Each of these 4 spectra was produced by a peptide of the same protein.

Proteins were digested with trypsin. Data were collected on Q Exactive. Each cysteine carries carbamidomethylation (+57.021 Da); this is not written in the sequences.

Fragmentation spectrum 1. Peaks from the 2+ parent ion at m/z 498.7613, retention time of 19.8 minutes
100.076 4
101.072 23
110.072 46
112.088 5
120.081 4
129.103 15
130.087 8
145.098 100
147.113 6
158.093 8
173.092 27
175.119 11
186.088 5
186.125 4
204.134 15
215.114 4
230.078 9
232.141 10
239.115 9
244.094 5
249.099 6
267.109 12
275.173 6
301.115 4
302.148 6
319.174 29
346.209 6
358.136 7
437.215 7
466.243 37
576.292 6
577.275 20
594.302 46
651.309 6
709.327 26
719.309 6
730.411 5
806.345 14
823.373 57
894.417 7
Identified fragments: 147.113 -> y1 | 204.134 -> y2 | 275.173 -> y3 | 346.209 -> y4 | 730.411 -> y8 | 267.109 -> b2 | 437.215 -> b4 | 651.309 -> b6 | 129.103 -> y1-H2O | 130.087 -> y1-NH3 | 186.125 -> y2-H2O | 249.099 -> b2-H2O | 239.115 -> a2 | 110.072 -> imm H
Plausible peptides:
- HEGIVDAAGK, probability 99%
Apparently also in the isolation window: TANDQFSGR (2+, m/z 498.23): 173.092 -> b2 | 175.119 -> y1 | 232.141 -> y2 | 319.174 -> y3 | 466.243 -> y4 | 594.302 -> y5 | 709.327 -> y6 | 823.373 -> y7

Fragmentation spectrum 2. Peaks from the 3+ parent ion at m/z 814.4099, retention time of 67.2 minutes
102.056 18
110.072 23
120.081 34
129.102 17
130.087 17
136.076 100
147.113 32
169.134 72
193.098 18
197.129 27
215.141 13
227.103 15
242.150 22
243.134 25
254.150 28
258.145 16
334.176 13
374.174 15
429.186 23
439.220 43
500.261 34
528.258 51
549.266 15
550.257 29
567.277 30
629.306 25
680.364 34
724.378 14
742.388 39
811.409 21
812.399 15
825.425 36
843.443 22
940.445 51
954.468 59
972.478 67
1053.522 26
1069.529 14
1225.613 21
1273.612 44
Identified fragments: 147.113 -> y1 | 439.220 -> y3 | 567.277 -> y4 | 680.364 -> y5 | 811.409 -> y6 | 940.445 -> y7 | 1053.522 -> y8 | 1273.612 -> y10 | 429.186 -> b4 | 528.258 -> b5 | 629.306 -> b6 | 742.388 -> b7 | 843.443 -> b8 | 972.478 -> b9 | 1069.529 -> b10 | 1225.613 -> b12 | 129.102 -> y1-H2O | 130.087 -> y1-NH3 | 258.145 -> y2-H2O | 549.266 -> y4-H2O | 550.257 -> y4-NH3 | 724.378 -> b7-H2O | 825.425 -> b8-H2O | 954.468 -> b9-H2O | 500.261 -> a5 | 169.134 -> internal-PV-CO | 197.129 -> internal-PV | 215.141 -> internal-TL | 227.103 -> internal-EP | 242.150 -> internal-LQ | 243.134 -> internal-LE | 254.150 -> internal-PVG | 334.176 -> internal-GYL | 374.174 -> internal-LEM | 102.056 -> imm E | 110.072 -> imm H | 120.081 -> imm F | 136.076 -> imm Y
Plausible peptides:
- FGSHVTLTEPVGYLEMLQYEK, probability 99%

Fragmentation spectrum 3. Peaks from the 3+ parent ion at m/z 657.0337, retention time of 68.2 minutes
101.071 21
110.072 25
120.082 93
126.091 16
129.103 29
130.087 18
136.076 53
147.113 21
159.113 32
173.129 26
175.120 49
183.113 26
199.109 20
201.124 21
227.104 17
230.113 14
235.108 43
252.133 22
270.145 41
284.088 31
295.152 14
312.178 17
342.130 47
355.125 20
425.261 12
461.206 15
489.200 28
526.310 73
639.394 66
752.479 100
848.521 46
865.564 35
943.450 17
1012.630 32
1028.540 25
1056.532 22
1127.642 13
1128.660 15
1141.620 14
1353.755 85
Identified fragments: 175.120 -> y1 | 312.178 -> y2 | 425.261 -> y3 | 526.310 -> y4 | 639.394 -> y5 | 752.479 -> y6 | 865.564 -> y7 | 1012.630 -> y8 | 1353.755 -> y11 | 201.124 -> b2 | 295.152 -> y2-NH3 | 183.113 -> b2-H2O | 270.145 -> b3-H2O | 173.129 -> a2 | 199.109 -> internal-TP | 227.104 -> internal-PE | 230.113 -> internal-QT | 342.130 -> internal-PED | 489.200 -> internal-PEDF | 101.071 -> imm Q | 110.072 -> imm H | 120.082 -> imm F
Plausible peptides:
- LSSVQTPEDFILLTIHR, probability 99%

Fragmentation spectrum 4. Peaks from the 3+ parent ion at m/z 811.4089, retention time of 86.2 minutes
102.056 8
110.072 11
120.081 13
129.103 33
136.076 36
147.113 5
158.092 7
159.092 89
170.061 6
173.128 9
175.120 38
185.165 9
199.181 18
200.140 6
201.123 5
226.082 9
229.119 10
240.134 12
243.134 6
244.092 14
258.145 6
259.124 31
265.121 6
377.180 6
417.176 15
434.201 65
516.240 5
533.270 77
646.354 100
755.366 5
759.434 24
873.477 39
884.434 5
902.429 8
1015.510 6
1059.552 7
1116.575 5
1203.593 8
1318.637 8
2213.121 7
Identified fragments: 175.120 -> y1 | 377.180 -> y3 | 434.201 -> y4 | 533.270 -> y5 | 646.354 -> y6 | 759.434 -> y7 | 873.477 -> y8 | 1059.552 -> y9 | 1116.575 -> y10 | 1203.593 -> y11 | 1318.637 -> y12 | 258.145 -> b2 | 902.429 -> b7 | 1015.510 -> b8 | 158.092 -> y1-NH3 | 417.176 -> y4-NH3 | 516.240 -> y5-NH3 | 240.134 -> b2-H2O | 755.366 -> b6-H2O | 102.056 -> a1 | 201.123 -> internal-VE-CO | 229.119 -> internal-VE | 243.134 -> internal-EL | 159.092 -> imm W
Plausible peptides:
- EKTEWVELVDSGWNILVGSDR, probability 99%

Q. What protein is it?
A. UDP-N-acetylglucosamine 2-epimerase (Non-hydrolyzing) (FUT82_08550, A0A0B7GTV6, Treponema phagedenis).

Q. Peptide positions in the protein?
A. HEGIVDAAGK (159-168), LSSVQTPEDFILLTIHR (194-210), FGSHVTLTEPVGYLEMLQYEK (254-274), EKTEWVELVDSGWNILVGSDR (302-322).

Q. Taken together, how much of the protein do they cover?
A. 69 out of 359 residues (19%).